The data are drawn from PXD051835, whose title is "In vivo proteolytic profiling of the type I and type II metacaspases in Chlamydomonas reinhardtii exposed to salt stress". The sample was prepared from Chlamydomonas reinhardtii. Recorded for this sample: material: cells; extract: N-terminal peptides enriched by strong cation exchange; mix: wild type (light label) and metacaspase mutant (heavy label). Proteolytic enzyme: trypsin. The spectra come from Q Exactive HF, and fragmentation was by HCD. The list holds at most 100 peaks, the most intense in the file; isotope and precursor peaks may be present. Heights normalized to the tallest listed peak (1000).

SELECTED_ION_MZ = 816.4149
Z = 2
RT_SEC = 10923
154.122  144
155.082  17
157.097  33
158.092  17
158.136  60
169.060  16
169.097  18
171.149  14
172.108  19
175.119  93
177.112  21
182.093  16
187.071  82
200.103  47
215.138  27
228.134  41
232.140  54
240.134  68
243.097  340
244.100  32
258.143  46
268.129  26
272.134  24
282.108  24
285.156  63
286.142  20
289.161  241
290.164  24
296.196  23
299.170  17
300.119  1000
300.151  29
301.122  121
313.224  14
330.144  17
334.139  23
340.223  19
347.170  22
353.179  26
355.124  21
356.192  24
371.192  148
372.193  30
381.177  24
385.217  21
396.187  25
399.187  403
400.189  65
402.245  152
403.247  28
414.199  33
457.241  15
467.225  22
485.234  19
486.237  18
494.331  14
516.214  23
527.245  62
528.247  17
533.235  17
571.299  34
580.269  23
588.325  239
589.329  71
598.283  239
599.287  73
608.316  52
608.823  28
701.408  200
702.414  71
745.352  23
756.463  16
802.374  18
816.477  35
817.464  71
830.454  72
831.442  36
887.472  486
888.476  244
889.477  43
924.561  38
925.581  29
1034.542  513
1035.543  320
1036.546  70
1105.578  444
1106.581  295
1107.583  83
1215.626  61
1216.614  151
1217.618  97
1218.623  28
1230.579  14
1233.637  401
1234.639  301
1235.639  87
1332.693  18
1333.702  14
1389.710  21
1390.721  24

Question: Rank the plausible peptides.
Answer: (ac)-AEGVQAFGEIWLGGR
Confidence in the match: very strong

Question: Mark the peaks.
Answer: 157.097 = int(GV); 158.092 = y1-NH3; 169.060 = int(EG-H2O); 172.108 = int(QA-CO); 175.119 = y1; 187.071 = int(EG); 200.103 = int(QA); 228.134 = int(VQ); 232.140 = y2; 243.097 = b2; 244.100 = b2 iso1; 268.129 = int(EGV-H2O); 272.134 = y3-NH3; 282.108 = b3-H2O; 285.156 = int(GVQ); 286.142 = int(EGV); 289.161 = y3; 290.164 = y3 iso1; 299.170 = int(VQA); 300.119 = b3; 301.122 = b3 iso1; 334.139 = int(FGE); 347.170 = int(QAF); 356.192 = int(GVQA); 371.192 = a4; 372.193 = a4 iso1; 381.177 = b4-H2O; 385.217 = y4-NH3; 399.187 = b4; 400.189 = b4 iso1; 402.245 = y4; 403.247 = y4 iso1; 414.199 = int(EGVQ); 486.237 = int(GEIW); 527.245 = b5; 528.247 = b5 iso1; 571.299 = y5-NH3; 580.269 = b6-H2O; 588.325 = y5; 589.329 = y5 iso1; 598.283 = b6; 599.287 = b6 iso1; 608.316 = y11-H2O^2; 608.823 = y11-H2O^2 iso1; 701.408 = y6; 702.414 = y6 iso1; 745.352 = b7; 802.374 = b8; 830.454 = y7; 887.472 = y8; 888.476 = y8 iso1; 889.477 = y8 iso2; 1034.542 = y9; 1035.543 = y9 iso1; 1036.546 = y9 iso2; 1105.578 = y10; 1106.581 = y10 iso1; 1107.583 = y10 iso2; 1215.626 = y11-H2O; 1216.614 = y11-NH3; 1217.618 = y11-NH3 iso1; 1218.623 = y11-NH3 iso2; 1230.579 = b11; 1233.637 = y11; 1234.639 = y11 iso1; 1235.639 = y11 iso2; 1332.693 = y12; 1333.702 = y12 iso1